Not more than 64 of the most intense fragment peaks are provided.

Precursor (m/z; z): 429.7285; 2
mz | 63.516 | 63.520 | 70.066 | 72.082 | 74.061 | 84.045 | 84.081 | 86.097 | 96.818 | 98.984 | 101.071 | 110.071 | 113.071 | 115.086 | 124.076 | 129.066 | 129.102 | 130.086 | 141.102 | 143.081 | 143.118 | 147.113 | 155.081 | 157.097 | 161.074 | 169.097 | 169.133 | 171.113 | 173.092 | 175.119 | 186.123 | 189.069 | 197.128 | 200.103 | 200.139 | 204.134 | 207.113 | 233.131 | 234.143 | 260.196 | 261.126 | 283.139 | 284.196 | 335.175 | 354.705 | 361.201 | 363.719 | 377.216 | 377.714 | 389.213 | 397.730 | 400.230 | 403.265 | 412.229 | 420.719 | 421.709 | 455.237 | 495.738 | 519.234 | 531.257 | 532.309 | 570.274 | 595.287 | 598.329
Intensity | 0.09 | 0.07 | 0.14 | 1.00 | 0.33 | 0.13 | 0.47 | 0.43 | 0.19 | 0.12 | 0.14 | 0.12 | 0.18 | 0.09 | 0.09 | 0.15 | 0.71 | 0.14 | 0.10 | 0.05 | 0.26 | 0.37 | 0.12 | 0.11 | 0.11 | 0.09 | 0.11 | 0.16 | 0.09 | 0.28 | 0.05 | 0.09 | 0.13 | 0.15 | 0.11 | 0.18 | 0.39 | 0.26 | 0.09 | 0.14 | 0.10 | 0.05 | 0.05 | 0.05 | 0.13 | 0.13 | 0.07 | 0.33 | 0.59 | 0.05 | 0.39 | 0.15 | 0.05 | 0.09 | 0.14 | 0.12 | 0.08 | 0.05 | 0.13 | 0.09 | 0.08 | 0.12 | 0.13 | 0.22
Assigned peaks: 147.113 (y1 +K); 234.143 (y2 +S); 598.329 (y5 +VQH); 261.126 (b2 +M[Oxidation]L); 129.102 (y1-H2O); 130.086 (y1-NH3); 197.128 (b2-CH4SO); 233.131 (a2); 397.730 (parent-CH4SO^2); 420.719 (parent-H2O^2); 72.082 (V immonium); 84.045 (Q-NH3 immonium); 84.081 (K-NH3 immonium); 86.097 (L/I immonium); 101.071 (Q immonium); 110.071 (H immonium)
Leading candidate: M[Oxidation]LVQHSK (95%)
Modified residues: oxidation on M1
Formula: C36H63N11O11S
Monoisotopic mass: 857.4429 Da
Precursor error: -0.6 ppm
Intensity explained: 42%
Cleavages seen: 3 of 6
Observed mass: 857.442 Da
Residues the ladder does not order: M1-L2, V3-H5

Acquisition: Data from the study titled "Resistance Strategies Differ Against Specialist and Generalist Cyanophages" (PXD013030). The protease here was trypsin. Precursors were fragmented using HCD; instrument: Q Exactive.